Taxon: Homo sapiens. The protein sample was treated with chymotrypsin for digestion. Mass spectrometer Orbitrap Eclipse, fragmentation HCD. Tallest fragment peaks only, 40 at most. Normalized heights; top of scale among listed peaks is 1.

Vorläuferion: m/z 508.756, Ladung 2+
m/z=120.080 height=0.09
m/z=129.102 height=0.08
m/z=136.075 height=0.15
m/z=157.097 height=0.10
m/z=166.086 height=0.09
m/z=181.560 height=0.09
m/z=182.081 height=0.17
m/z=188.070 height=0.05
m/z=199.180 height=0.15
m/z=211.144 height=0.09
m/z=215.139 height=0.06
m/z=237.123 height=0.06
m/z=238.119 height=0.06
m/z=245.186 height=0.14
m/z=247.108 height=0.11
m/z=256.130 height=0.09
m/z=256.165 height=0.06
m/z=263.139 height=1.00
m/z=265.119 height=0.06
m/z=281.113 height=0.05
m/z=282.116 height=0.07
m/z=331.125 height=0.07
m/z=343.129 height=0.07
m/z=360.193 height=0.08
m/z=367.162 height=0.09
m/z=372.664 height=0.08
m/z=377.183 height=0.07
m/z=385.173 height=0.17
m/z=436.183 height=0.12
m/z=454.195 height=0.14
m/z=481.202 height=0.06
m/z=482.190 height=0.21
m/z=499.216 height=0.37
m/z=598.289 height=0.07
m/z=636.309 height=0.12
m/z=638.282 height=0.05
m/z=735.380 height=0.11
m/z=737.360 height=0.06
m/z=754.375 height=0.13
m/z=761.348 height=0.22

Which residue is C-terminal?
F = phenylalanine.

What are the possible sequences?
- VGVPASENPF [high]

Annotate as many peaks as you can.
120.080 imm F; 129.102 a2; 157.097 b2; 166.086 y1; 238.119 internal PAS-H2O; 256.130 internal PAS; 256.165 b3; 263.139 y2; 331.125 internal SEN; 377.183 y3; 385.173 internal PASE; 499.216 internal PASEN; 754.375 b8; 761.348 y7